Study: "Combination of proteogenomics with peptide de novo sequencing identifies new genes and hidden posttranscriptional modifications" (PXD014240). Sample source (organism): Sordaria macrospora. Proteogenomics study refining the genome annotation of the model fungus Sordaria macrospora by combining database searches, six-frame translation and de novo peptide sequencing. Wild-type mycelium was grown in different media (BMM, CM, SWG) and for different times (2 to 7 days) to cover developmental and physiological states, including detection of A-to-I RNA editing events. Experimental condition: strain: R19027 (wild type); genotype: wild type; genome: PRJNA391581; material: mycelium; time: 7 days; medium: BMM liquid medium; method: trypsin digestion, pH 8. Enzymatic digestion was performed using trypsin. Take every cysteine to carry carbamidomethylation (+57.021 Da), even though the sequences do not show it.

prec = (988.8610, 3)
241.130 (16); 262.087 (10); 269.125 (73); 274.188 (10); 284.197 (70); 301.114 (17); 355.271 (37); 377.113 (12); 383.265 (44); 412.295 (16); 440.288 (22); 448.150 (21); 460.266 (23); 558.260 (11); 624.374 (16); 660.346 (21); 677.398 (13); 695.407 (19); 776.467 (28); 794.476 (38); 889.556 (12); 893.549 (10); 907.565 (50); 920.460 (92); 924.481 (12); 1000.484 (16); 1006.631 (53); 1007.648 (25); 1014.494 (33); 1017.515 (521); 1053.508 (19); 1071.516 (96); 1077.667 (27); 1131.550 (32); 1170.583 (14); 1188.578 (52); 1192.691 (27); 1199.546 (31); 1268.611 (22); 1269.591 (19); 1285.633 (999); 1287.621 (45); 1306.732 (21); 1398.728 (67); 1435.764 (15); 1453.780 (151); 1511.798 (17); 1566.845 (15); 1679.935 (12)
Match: LGLVGPGTVLVADNM[Oxidation]ILPGNPPYAEWVR (very strong)
PTMs: oxidation on M15
Share of listed intensity explained: 89%
Cleavages seen: 20 of 27
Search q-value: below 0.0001
Measured neutral mass: 2963.561 Da
Residues whose order the peaks leave open: L1-L3, P6-T8, P22-Y23, A24-E25, V27-R28
Explained peaks:
- 274.188: y2
- 460.266: y3
- 660.346: y5
- 920.460: y7
- 1017.515: y8
- 1131.550: y9
- 1188.578: y10
- 1285.633: y11
- 1398.728: y12
- 1511.798: y13
- 284.197: b3
- 383.265: b4
- 440.288: b5
- 695.407: b8
- 794.476: b9
- 907.565: b10
- 1006.631: b11
- 1077.667: b12
- 1192.691: b13
- 1306.732: b14
- 1453.780: b15
- 1566.845: b16
- 1679.935: b17
- 1000.484: y8-NH3
- 1268.611: y11-NH3
- 677.398: b8-H2O
- 776.467: b9-H2O
- 889.556: b10-H2O
- 1435.764: b15-H2O
- 355.271: a4
- 412.295: a5
- 262.087: internal NM[Oxidation]
- 269.125: internal PGN
- 301.114: internal ADN
- 377.113: internal DNM[Oxidation]
- 448.150: internal ADNM[Oxidation]
- 558.260: internal PPYAE